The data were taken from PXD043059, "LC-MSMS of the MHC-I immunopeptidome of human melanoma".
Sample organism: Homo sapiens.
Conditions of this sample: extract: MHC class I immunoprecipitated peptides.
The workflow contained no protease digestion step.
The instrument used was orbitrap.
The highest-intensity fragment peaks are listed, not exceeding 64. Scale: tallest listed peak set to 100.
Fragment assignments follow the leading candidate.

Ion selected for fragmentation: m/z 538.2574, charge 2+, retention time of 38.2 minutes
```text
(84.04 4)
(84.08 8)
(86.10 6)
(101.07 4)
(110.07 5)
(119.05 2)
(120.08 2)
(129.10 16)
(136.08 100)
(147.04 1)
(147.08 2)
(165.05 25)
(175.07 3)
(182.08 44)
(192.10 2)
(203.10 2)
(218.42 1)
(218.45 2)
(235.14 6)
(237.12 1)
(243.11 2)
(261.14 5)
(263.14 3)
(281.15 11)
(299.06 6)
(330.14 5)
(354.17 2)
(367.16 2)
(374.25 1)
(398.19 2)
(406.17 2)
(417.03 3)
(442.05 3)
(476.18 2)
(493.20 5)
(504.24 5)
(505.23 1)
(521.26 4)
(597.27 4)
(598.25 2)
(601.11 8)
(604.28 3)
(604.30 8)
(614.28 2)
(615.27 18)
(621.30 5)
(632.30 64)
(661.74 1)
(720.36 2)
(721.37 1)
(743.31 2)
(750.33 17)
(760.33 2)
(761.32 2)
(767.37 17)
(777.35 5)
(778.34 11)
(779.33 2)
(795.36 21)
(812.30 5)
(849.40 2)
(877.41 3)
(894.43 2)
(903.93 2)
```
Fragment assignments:
182.08	y1
281.15	y2
175.07	b2
504.24	b5
632.30	b6
795.36	b7
398.19	b7(2+)
894.43	b8
263.14	y2-18
615.27	b6-17
777.35	b7-18
778.34	b7-17
877.41	b8-17
147.08	a2
604.30	a6
243.11	internal NQ
330.14	internal SNQ
406.17	internal NQY
493.20	internal SNQY
84.04	immonium Q-17
84.08	immonium K-17
101.07	immonium Q
136.08	immonium Y
Candidates:
  SSKSNQYVY (0.99)
Chemical formula: C47H70N12O17
Mass error: +1.9 ppm
Bonds covered: 5 of 8
Observed mass: 1074.500 Da
Residues whose order the peaks leave open: K3-N5